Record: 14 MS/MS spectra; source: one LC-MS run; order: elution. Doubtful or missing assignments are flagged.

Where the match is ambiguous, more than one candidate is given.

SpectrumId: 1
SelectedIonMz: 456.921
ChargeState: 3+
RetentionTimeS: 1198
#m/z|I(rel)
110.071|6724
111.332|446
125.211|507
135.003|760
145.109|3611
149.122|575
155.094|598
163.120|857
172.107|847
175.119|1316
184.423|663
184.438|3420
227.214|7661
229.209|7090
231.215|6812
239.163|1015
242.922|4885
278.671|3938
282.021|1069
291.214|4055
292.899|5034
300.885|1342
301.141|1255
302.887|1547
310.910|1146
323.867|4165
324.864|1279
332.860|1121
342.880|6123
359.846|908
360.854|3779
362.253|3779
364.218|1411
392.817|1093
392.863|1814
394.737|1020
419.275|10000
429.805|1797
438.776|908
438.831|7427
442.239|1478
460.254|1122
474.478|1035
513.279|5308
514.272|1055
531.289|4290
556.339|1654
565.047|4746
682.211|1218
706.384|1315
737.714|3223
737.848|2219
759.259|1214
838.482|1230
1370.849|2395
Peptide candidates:
1. [+144.1021]-IDSAPGQHGAK[+144.1021]	99%
What each peak is: y3 at 419.275, imm H at 110.071, b4-H2O at 513.279, b4 at 531.289, y1 at 291.214, y4^2 at 278.671, y2 at 362.253, whole tag at 145.109, y4 at 556.339, b3-H2O at 442.239, y7 at 838.482, b3 at 460.254

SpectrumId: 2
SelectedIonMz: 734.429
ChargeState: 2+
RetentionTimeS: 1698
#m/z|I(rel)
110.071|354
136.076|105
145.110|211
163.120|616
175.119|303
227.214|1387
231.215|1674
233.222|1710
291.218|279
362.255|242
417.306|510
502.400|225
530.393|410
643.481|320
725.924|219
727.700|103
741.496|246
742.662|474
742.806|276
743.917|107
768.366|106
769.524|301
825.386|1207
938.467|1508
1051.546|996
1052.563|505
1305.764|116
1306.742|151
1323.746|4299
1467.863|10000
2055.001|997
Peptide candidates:
1. [+144.1021]-K[+144.1021]IIGSYQNTR	99%
What each peak is: y8 at 938.467, y7 at 825.386, y9 at 1051.546, b1 at 417.306, b2 at 530.393, b3 at 643.481, y1 at 175.119, b5-H2O at 769.524, a2 at 502.400, precursor-NH3^2 at 725.924, whole tag at 145.110, y6 at 768.366, imm Y at 136.076

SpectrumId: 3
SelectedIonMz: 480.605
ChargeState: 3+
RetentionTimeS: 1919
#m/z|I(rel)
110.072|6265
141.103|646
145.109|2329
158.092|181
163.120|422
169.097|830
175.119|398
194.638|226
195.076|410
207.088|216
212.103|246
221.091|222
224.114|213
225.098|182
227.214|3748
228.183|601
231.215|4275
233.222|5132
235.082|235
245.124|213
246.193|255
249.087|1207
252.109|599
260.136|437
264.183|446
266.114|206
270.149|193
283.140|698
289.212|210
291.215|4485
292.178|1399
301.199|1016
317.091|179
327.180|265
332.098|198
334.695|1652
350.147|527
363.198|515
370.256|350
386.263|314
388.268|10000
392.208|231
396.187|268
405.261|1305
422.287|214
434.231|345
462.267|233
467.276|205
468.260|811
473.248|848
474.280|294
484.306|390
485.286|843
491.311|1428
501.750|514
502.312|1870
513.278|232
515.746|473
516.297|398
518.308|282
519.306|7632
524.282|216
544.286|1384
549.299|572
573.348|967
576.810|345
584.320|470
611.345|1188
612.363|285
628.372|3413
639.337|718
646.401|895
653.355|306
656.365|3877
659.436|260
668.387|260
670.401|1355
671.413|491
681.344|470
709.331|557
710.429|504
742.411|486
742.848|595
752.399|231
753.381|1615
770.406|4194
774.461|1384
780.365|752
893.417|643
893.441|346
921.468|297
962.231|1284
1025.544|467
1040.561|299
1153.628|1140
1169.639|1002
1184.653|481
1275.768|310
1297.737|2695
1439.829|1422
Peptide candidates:
1. [+144.1021]-FLNHNPANPK[+144.1021]	99%
What each peak is: y2 at 388.268, b3 at 519.306, imm H at 110.072, y1 at 291.215, b5 at 770.406, b4 at 656.365, a4 at 628.372, whole tag at 145.109, y3 at 502.312, b5-NH3 at 753.381, a3 at 491.311, b1 at 292.178, y5 at 670.401, b2 at 405.261, y4 at 573.348, y3-NH3 at 485.286, int. PA at 169.097, b4-NH3 at 639.337, int. NPA at 283.140, int. PA-CO at 141.103, int. NH at 252.109, a5 at 742.411, a1 at 264.183, y2-H2O at 370.256, b6^2 at 434.231, b7-NH3 at 921.468, int. NP at 212.103, b5-H2O at 752.399, y2^2 at 194.638, int. NH-CO at 224.114
Probably mixed in: [+144.1021]-DVNAHPDHIAC[+57.0215]SSLSR, 4+, precursor 481.49. Ions: y1 at 175.119, y4 at 462.267, b3 at 473.248, b4 at 544.286, y5 at 549.299, b5 at 681.344, y6 at 709.331, y7 at 780.365

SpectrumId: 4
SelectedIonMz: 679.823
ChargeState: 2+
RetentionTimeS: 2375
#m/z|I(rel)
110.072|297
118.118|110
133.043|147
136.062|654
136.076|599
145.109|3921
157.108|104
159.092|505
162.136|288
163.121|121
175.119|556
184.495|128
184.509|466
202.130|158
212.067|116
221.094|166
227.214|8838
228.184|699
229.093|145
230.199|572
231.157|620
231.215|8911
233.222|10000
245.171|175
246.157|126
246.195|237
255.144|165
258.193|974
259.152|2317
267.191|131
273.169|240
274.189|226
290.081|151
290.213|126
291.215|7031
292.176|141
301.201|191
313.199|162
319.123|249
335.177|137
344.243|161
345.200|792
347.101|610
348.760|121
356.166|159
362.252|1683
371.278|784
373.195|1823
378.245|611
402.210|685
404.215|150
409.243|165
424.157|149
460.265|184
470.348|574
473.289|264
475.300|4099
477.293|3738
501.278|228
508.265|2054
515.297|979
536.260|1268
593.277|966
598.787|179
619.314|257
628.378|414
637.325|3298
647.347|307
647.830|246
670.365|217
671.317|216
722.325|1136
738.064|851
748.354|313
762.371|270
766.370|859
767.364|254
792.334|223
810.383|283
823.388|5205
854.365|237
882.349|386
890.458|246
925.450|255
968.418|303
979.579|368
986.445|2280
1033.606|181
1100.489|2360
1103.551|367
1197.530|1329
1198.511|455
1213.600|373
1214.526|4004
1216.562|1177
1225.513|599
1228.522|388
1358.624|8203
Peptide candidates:
1. [+144.1021]-NNYGEC[+57.0215]WK[+144.1021]	99%
What each peak is: y1 at 291.215, y5 at 823.388, whole tag at 145.109, y2 at 477.293, y3 at 637.325, y7 at 1100.489, b1 at 259.152, y6 at 986.445, a3 at 508.265, b2 at 373.195, b3 at 536.260, b5 at 722.325, b4 at 593.277, y4 at 766.370, a2 at 345.200, a1 at 231.157, int. GEC[+57.0215] at 347.101, imm Y at 136.076, imm W at 159.092, b6 at 882.349, y4-H2O at 748.354, y3-H2O at 619.314, y1-NH3 at 274.189, precursor-NH3^2 at 671.317, y2-NH3 at 460.265, b2-NH3 at 356.166, imm C(cam) at 133.043

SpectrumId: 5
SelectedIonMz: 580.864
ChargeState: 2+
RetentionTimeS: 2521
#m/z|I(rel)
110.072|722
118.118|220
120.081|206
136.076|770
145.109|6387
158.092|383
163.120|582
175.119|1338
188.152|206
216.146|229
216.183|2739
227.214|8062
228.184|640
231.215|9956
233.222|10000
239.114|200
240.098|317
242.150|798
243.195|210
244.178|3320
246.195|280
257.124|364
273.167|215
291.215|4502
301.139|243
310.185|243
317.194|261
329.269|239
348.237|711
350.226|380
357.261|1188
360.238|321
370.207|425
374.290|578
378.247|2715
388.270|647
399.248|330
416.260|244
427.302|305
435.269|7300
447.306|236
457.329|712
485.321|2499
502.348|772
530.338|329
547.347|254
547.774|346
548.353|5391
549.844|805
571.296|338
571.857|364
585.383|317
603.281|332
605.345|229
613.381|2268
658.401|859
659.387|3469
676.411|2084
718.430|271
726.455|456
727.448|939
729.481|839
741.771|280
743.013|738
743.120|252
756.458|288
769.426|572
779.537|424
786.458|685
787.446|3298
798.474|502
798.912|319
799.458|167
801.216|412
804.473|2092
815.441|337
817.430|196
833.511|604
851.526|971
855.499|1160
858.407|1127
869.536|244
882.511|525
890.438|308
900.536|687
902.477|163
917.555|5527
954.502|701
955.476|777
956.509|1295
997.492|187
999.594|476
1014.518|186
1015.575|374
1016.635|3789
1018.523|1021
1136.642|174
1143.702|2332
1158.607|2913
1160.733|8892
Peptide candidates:
1. [+144.1021]-VLQQLGSK[+144.1021]	99%
What each peak is: precursor at 1160.733, y3 at 435.269, whole tag at 145.109, y7 at 917.555, y4 at 548.353, y1 at 291.215, y5-NH3 at 659.387, b1 at 244.178, y6-NH3 at 787.446, a1 at 216.183, y2 at 378.247, b3 at 485.321, b4 at 613.381, y6 at 804.473, y5 at 676.411, b2 at 357.261, y5-H2O at 658.401, a3 at 457.329, y7-NH3 at 900.536, y6-H2O at 786.458, int. LQQ at 370.207, precursor-H2O^2 at 571.857, y4-H2O at 530.338, y2-H2O at 360.238, a4 at 585.383, a2 at 329.269

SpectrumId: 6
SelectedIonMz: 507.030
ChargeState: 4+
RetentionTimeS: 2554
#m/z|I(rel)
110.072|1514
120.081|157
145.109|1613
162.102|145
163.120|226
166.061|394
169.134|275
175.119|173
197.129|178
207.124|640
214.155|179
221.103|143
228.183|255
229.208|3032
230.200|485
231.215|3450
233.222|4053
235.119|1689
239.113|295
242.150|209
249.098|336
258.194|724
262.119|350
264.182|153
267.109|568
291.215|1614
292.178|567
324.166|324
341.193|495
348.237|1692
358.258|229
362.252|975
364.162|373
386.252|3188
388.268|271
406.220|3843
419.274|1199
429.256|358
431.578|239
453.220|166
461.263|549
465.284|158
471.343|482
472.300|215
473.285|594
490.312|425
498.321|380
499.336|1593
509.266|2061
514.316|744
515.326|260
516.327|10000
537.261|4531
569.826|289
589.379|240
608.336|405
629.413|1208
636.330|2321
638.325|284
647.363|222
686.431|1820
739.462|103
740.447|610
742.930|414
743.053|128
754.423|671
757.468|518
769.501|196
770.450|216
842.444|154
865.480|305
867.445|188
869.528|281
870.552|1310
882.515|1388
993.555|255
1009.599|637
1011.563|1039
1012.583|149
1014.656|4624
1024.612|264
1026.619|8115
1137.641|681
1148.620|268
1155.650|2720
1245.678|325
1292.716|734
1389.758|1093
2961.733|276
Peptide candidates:
1. [+144.1021]-FNMVPHEPSRPVQAK[+144.1021]	99%
What each peak is: y8 at 1026.619, b3 at 537.261, b2 at 406.220, y9 at 1155.650, b4 at 636.330, a3 at 509.266, y5 at 686.431, y1 at 291.215, whole tag at 145.109, imm H at 110.072, y2 at 362.252, y10 at 1292.716, y9-H2O at 1137.641, y8-NH3 at 1009.599, y3-NH3 at 473.285, b1 at 292.178, int. PSR at 341.193, y3 at 490.312, a4 at 608.336, int. PHE at 364.162, y9-NH3^2 at 569.826, y4 at 589.379, y10^3 at 431.578, y3-H2O at 472.300, y7^2 at 465.284, imm F at 120.081, a1 at 264.182
Probably mixed in: [+144.1021]-LQIPAGK[+144.1021], 2+, precursor 507.83. Ions: y2 at 348.237, b2 at 386.252, y3 at 419.274, b3 at 499.336, y4 at 516.327, y5 at 629.413, y6 at 757.468

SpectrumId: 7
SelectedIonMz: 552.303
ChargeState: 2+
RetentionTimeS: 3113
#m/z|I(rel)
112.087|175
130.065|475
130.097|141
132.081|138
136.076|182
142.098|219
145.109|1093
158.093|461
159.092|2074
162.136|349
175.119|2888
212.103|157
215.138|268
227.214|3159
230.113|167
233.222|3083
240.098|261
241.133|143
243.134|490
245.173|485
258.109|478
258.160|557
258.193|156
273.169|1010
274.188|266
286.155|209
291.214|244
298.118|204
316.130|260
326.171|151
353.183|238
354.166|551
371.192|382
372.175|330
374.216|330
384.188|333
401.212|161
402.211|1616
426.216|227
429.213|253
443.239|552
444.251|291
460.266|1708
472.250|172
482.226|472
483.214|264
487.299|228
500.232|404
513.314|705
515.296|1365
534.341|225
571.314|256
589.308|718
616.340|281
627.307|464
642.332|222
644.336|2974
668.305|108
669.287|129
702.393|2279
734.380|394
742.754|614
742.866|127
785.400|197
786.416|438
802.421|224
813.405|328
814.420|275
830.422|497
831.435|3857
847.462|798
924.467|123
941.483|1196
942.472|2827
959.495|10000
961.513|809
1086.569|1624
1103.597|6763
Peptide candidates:
1. [+144.1021]-QELEWVR	99%
What each peak is: precursor at 1103.597, y6 at 831.435, b4 at 644.336, y1 at 175.119, y5 at 702.393, imm W at 159.092, y3 at 460.266, b2 at 402.211, b3 at 515.296, whole tag at 145.109, b1 at 273.169, y4 at 589.308, y3-NH3 at 443.239, int. ELE-H2O at 354.166, b5 at 830.422, a1 at 245.173, b4-NH3 at 627.307, y1-NH3 at 158.093, a2 at 374.216, int. ELE at 372.175, a4 at 616.340, y6-NH3 at 814.420, y2 at 274.188, int. LEW at 429.213, a3 at 487.299, a5 at 802.421, y4-H2O^2 at 286.155, imm R-NH3 at 112.087

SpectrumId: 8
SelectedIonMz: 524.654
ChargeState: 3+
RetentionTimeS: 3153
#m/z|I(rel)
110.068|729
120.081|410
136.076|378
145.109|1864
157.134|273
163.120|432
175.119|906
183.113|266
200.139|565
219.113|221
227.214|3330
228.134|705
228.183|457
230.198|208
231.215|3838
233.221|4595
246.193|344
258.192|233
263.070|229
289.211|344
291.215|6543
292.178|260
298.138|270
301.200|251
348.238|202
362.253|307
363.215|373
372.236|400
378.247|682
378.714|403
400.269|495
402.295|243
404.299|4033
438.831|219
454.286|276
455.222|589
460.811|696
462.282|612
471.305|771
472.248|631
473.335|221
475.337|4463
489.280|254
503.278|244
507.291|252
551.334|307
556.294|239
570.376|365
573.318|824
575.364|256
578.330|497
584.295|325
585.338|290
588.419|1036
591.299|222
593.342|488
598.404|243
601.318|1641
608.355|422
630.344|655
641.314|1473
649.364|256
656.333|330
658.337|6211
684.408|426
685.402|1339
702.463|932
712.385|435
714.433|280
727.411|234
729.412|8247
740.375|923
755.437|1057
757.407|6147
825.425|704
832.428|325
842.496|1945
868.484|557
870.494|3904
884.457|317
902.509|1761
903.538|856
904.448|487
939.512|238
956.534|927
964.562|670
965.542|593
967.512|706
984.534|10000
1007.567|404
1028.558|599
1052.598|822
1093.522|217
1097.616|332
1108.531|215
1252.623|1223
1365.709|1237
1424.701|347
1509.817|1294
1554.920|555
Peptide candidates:
1. [+144.1021]-GRNEGVLNIALK[+144.1021]	99%
What each peak is: b8 at 984.534, a6 at 729.412, y1 at 291.215, b5 at 658.337, b6 at 757.407, y3 at 475.337, y2 at 404.299, b7 at 870.494, a7 at 842.496, whole tag at 145.109, b4 at 601.318, b5-NH3 at 641.314, y4 at 588.419, y5 at 702.463, a8 at 956.534, b6-NH3 at 740.375, b8-NH3 at 967.512, int. LN at 228.134, a5 at 630.344, int. LN-CO at 200.139, b9 at 1097.616, b4-NH3 at 584.295
Probably mixed in: [+144.1021]-FAVLPAER, 2+, precursor 523.81. Ions: y1 at 175.119, b2 at 363.215, b3 at 462.282, y4 at 472.248, b4 at 575.364, y5 at 585.338, y6 at 684.408, y7 at 755.437

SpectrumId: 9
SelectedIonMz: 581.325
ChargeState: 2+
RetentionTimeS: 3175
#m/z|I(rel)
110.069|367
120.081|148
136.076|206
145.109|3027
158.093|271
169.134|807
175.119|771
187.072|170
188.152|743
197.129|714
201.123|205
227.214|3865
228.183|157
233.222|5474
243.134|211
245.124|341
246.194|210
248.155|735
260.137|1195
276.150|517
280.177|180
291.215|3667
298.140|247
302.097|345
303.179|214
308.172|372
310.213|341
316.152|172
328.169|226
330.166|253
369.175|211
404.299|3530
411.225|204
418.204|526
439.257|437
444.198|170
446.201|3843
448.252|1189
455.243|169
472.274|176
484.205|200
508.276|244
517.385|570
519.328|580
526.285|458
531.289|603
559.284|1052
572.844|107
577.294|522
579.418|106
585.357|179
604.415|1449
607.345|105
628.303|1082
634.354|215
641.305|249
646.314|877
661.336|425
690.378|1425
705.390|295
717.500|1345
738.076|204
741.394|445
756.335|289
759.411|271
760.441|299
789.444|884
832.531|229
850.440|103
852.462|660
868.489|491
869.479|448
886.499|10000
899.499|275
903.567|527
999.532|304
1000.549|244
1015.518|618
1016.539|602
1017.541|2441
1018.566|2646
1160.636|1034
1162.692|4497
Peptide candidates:
1. [+144.1021]-MPVLESVSR	99%
What each peak is: y8 at 886.499, whole tag at 145.109, y6 at 690.378, y4 at 448.252, y5-H2O at 559.284, y7 at 789.444, y1 at 175.119, a1 at 248.155, y5 at 577.294, b1 at 276.150, y8-H2O at 868.489, int. PVLES at 526.285, y8-NH3 at 869.479, int. PVLE at 439.257, y2-NH3 at 245.124, int. PVL at 310.213, y1-NH3 at 158.093, int. LES at 330.166, int. ESV-H2O at 298.140, b4 at 585.357, b3 at 472.274, int. ESV at 316.152
Probably mixed in: [+144.1021]-DADLSLIK[+144.1021], 2+, precursor 581.85. Ions: y1 at 291.215, y2 at 404.299, b3 at 446.201, y3 at 517.385, y4 at 604.415, b5 at 646.314, y5 at 717.500, y6 at 832.531, y7 at 903.567

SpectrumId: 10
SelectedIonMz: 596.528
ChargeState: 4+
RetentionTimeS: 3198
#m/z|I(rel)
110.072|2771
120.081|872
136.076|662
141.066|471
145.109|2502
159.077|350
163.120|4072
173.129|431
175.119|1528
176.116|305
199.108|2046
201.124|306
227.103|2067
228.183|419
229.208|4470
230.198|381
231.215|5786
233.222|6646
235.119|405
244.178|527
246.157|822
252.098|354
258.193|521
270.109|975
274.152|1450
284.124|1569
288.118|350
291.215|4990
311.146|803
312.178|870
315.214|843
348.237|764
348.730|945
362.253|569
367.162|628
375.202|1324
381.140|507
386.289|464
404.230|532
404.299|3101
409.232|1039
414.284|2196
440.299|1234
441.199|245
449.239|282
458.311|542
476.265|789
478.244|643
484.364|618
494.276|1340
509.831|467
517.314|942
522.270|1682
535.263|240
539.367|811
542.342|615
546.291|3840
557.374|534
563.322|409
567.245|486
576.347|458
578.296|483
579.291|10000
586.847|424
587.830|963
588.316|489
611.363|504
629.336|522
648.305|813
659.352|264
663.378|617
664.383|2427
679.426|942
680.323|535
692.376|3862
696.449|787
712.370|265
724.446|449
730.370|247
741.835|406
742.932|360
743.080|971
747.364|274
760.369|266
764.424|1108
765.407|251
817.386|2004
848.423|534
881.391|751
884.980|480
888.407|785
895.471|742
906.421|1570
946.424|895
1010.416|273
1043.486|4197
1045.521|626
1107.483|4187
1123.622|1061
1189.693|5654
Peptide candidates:
1. [+144.1021]-ETFGLPEGTEAPEGMM[+15.9949]PHRH	55%
2. [+144.1021]-ETFGLPEGTEAPEGM[+15.9949]MPHRH	45%
Too few site-determining ions to place the modification firmly.
What each peak is for the leading candidate: b4 at 579.291, y9-CH4SO at 1043.486, y9 at 1107.483, b5 at 692.376, y4 at 546.291, imm H at 110.072, whole tag at 145.109, a5 at 664.383, y7-CH4SO at 817.386, b3 at 522.270, int. PEG at 284.124, b1 at 274.152, a3 at 494.276, b2 at 375.202, int. EGT-H2O at 270.109, imm F at 120.081, y2 at 312.178, a1 at 246.157, y7 at 881.391, int. EGT at 288.118, y3 at 449.239, y6-CH4SO at 760.369, y7^2 at 441.199

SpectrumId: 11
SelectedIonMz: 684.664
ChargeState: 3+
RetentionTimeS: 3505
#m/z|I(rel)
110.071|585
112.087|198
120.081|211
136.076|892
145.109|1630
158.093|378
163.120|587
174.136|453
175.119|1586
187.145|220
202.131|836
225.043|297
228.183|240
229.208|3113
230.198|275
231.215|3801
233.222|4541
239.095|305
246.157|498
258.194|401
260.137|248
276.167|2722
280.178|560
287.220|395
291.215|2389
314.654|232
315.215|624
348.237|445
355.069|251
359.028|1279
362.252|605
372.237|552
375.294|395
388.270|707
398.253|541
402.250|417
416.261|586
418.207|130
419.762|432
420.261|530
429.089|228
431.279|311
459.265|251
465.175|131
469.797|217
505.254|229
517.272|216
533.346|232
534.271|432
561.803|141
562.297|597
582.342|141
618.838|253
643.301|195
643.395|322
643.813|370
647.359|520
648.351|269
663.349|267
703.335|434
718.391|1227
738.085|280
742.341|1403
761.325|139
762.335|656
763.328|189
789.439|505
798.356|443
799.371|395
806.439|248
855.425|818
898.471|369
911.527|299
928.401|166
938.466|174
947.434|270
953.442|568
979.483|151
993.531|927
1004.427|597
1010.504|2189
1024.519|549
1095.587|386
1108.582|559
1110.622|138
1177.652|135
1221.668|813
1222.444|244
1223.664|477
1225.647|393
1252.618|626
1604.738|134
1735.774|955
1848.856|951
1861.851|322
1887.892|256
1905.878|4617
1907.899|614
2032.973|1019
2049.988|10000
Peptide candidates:
1. [+144.1021]-LM[+15.9949]ELAAQMGGQGSNEEAR	90%
What each peak is: whole tag at 145.109, y1 at 175.119, b5 at 718.391, y7 at 762.335, y10 at 1004.427, b4 at 647.359, b6 at 789.439, y2 at 246.157, b3 at 534.271, b1 at 258.194, y1-NH3 at 158.093, a1 at 230.198, y9 at 947.434, imm R-NH3 at 112.087

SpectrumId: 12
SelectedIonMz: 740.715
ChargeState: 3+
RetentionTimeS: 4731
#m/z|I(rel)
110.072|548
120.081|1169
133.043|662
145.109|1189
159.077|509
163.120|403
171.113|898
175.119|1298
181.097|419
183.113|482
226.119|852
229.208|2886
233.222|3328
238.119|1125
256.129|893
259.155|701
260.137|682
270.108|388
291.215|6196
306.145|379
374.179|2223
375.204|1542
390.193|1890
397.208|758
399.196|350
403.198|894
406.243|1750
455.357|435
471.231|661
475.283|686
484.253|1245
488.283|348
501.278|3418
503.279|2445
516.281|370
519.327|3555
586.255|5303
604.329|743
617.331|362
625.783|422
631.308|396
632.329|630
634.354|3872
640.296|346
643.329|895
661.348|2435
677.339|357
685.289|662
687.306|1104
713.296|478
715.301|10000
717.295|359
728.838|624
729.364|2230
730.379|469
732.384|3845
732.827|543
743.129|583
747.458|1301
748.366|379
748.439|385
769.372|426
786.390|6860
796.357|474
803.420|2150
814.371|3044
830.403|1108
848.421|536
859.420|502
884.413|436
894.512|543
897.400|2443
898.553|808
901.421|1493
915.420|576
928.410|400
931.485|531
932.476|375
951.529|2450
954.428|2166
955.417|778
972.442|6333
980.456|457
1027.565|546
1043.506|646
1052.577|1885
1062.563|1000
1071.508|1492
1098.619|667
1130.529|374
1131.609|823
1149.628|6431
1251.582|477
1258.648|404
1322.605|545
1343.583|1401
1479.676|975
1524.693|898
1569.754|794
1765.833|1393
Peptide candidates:
1. [+144.1021]-DNPDEVTGVPTGFIDLDK[+144.1021]	99%
What each peak is: b5 at 715.301, y9 at 1149.628, b8 at 972.442, y1 at 291.215, b4 at 586.255, y4 at 634.354, y3 at 519.327, b6 at 814.371, y7 at 951.529, b7-H2O at 897.400, b2 at 374.179, b8-H2O at 954.428, y8 at 1052.577, y2 at 406.243, b9 at 1071.508, whole tag at 145.109, imm F at 120.081, int. PTG-H2O at 238.119, a5 at 687.306, int. PTGF at 403.198, int. PTG at 256.129, y9-H2O at 1131.609, b14-NH3 at 1569.754, b8-NH3 at 955.417, b1 at 260.137, b3 at 471.231, b7 at 915.420, y6 at 894.512, int. TG at 159.077, b6-H2O at 796.357, int. PTGFID at 631.308, int. TGF at 306.145, int. PTGFI at 516.281, y4-NH3 at 617.331

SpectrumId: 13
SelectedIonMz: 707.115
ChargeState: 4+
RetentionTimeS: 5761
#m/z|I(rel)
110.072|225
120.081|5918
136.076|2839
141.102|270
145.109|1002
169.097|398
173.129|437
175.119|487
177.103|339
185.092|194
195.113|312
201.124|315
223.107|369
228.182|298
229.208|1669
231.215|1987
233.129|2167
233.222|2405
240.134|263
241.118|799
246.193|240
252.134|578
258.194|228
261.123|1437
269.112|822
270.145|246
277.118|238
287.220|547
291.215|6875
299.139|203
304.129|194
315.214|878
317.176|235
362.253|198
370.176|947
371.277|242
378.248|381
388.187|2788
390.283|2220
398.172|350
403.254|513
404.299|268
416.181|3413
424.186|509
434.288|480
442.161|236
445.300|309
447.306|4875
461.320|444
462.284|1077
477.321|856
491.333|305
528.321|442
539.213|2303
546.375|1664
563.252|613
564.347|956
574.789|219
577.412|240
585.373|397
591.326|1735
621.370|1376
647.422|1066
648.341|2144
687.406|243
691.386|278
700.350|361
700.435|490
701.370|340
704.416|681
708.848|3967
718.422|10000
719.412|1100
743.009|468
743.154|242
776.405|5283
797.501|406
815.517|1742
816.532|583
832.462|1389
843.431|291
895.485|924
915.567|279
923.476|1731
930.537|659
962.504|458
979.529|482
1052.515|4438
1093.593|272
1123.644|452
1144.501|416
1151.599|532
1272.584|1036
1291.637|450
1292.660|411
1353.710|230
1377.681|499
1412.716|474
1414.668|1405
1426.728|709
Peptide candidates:
1. [+144.1021]-GIFEGAGFEVGTYPYYDPATVGVK[+144.1021]	99%
What each peak is: y1 at 291.215, imm F at 120.081, b7 at 776.405, y3 at 447.306, b9 at 1052.515, imm Y at 136.076, int. PYYD at 539.213, y2 at 390.283, int. YP-CO at 233.129, b5 at 648.341, y7 at 815.517, b4 at 591.326, b8 at 923.476, y4 at 546.375, int. YP at 261.123, b3 at 462.284, y5 at 647.422, whole tag at 145.109, a8 at 895.485, b2 at 315.214, y8 at 930.537, int. PAT-H2O at 252.134, a2 at 287.220, b10 at 1151.599, int. YPY at 424.186, a3 at 434.288, b12-H2O at 1291.637, int. TV-CO at 173.129, y7-H2O at 797.501, int. PA at 169.097, b6-H2O at 701.370, int. TV at 201.124, y9 at 1093.593, int. PA-CO at 141.102, int. PAT at 270.145, int. FE at 277.118, int. YYD at 442.161, y11 at 1353.710

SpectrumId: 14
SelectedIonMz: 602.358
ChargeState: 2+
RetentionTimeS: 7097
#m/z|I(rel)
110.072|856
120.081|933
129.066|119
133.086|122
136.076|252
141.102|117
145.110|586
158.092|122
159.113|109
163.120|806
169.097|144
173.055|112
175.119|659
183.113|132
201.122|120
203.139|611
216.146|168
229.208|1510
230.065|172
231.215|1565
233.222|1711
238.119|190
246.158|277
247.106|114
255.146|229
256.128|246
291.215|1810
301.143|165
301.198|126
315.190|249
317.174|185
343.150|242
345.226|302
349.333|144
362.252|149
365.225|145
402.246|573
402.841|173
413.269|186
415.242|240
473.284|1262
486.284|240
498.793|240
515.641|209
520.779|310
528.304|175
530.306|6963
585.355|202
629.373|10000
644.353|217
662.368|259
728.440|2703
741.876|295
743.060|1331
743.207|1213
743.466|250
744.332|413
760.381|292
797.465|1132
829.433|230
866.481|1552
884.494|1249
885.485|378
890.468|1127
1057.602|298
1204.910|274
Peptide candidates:
1. [+144.1021]-TVGAGVVSSVIA	99%
What each peak is: b6 at 629.373, b5 at 530.306, b7 at 728.440, b4 at 473.284, b9-H2O at 884.494, b8-H2O at 797.465, y2 at 203.139, whole tag at 145.110, b3 at 402.246, b2 at 345.226, b1 at 246.158, int. GA at 129.066

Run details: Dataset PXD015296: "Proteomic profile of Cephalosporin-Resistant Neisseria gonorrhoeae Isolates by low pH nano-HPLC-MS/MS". The biological material was derived from Neisseria gonorrhoeae. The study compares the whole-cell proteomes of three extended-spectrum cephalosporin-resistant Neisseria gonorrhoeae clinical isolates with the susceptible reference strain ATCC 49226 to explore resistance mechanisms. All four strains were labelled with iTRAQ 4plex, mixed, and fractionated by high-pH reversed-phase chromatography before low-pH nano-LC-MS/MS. Experimental condition: material: cells; medium: GC agar; time: 20 h growth; extract: whole-cell lysate, tryptic peptides; itraq channels: reference strain ATCC 49226 (114) and three cephalosporin-resistant clinical isolates (115, 116, 117). Proteolytic enzyme: trypsin. Instrument used: Q Exactive.